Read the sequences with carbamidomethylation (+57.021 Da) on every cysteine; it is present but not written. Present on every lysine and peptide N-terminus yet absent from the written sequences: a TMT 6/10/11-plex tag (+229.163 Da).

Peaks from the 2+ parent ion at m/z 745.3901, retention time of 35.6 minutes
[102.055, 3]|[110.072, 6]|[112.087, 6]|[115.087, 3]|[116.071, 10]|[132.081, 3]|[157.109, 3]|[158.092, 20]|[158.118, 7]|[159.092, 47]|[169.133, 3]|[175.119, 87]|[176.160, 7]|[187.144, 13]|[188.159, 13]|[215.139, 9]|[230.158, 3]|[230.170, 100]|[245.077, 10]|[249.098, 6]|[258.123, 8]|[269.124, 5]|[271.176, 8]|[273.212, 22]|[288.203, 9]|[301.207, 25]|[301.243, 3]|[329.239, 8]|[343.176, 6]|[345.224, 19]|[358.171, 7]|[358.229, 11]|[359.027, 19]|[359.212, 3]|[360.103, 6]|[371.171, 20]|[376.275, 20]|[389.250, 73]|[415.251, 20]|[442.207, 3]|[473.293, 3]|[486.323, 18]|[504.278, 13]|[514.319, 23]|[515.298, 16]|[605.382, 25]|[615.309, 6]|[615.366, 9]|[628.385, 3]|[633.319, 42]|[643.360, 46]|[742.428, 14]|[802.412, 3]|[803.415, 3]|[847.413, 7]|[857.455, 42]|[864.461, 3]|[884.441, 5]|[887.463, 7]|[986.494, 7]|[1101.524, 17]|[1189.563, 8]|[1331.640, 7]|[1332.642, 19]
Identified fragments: y1 175.119 | y2 288.203 | y3 389.250 | y4 504.278 | y5 633.319 | y7 847.413 | y11 1189.563 | b1 301.207 | b2 358.229 | b3 415.251 | b4 514.319 | b5 643.360 | b6 742.428 | b7 857.455 | b8 986.494 | b9 1101.524 | y1-H2O 157.109 | y1-NH3 158.092 | y2-NH3 271.176 | y5-H2O 615.309 | a1 273.212 | a4 486.323 | a5 615.366 | int(TI-CO) 187.144 | int(TI) 215.139 | int(DE) 245.077 | int(DED) 360.103 | E immonium 102.055 | R-NH3 immonium 112.087 | tag ion 230.170
Possible sequences:
  AGGVEVDEDTIR 99%
Modified residues: only the fixed ones
Elemental formula: C59[13C]4H105N16[15N]O24
Calculated mass: 1488.7623 Da
Mass error: +2.3 ppm
Matched intensity: 68%
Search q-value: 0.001
Species: Mus musculus
Measured neutral mass: 1488.766 Da
Order not shown by the fragments: none

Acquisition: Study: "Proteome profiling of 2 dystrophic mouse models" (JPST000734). Species of origin: Mus musculus. Experimental condition: strain: C57BL/6 background; material: tibialis anterior muscle; health: mixed: healthy and Duchenne muscular dystrophy models; time: 16 weeks of age; multiplexed genotypes: wild type, mdx, mdx52 (3 mice each); fraction: IEF fraction 12. Digestion: trypsin. Instrument: Q Exactive (fragmentation by HCD).